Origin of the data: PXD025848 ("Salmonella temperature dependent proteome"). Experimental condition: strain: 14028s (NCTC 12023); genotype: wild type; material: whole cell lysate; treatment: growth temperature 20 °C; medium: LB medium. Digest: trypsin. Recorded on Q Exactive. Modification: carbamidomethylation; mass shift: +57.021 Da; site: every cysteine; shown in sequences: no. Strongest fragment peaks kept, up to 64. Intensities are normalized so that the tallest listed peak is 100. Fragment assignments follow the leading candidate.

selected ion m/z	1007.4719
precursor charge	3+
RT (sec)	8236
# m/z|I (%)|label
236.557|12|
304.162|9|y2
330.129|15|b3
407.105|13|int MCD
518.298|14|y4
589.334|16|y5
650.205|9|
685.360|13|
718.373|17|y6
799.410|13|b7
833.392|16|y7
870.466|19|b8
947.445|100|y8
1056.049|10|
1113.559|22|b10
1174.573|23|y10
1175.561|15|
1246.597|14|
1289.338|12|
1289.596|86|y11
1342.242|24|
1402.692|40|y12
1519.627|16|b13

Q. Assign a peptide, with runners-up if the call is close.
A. EAEVKELAGWMCDVLDNINDEATIER - almost certain

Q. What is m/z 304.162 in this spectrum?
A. The signal at m/z 304.162 corresponds to y2, namely the last 2 residues (ER), charge 1+.

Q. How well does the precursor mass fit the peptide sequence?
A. Calc. m/z 1007.4707, error +1.2 ppm.

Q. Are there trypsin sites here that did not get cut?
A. 1, namely after K5.

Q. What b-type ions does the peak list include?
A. b3, b7, b8, b10 and b13.